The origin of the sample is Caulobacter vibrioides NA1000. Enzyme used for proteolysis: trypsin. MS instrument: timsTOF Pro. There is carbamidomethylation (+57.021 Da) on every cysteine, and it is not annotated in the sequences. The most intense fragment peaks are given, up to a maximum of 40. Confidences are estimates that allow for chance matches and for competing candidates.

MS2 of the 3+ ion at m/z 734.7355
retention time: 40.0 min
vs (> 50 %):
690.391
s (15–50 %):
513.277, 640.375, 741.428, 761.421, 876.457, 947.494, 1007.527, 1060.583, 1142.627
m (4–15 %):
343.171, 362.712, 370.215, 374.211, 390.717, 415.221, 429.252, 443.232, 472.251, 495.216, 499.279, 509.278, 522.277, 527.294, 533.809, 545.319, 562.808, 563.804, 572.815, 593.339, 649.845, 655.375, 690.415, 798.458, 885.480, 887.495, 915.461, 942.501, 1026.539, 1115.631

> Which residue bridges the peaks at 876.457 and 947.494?
The gap equals 71.037 and corresponds to alanine (A), which has a residue mass of 71.037.

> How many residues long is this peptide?
Length: 22 residues.

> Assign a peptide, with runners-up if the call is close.
- RADAIITGSGTVLADAPAFTVR 99%

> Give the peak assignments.
y5 593.339; y6 +P 690.391; y7 +A 761.421; y8 +D 876.457; y9 +A 947.494; y10 +L 1060.583; b3 +RAD 343.171; b5 +AI 527.294; b6 +I 640.375; b7 +T 741.428; b8 +G 798.458; b9 +S 885.480; b10 +G 942.501; b11^2+ +T 522.277; b12 +V 1142.627; b5-H2O 509.278; b8-H2O^2+ 390.717; b11-NH3 1026.539; b11-H2O^2+ 513.277; b12-H2O^2+ 562.808

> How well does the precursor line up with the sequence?
The calculated m/z equals 734.7341; accordingly, the error equals +1.9 ppm.

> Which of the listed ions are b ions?
b3, b5, b6, b7, b8, b9, b10, b11 and b12.

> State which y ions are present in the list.
y5, y6, y7, y8, y9 and y10.

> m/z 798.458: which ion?
m/z 798.458 is b8: the first 8 residues (RADAIITG), charge 1+.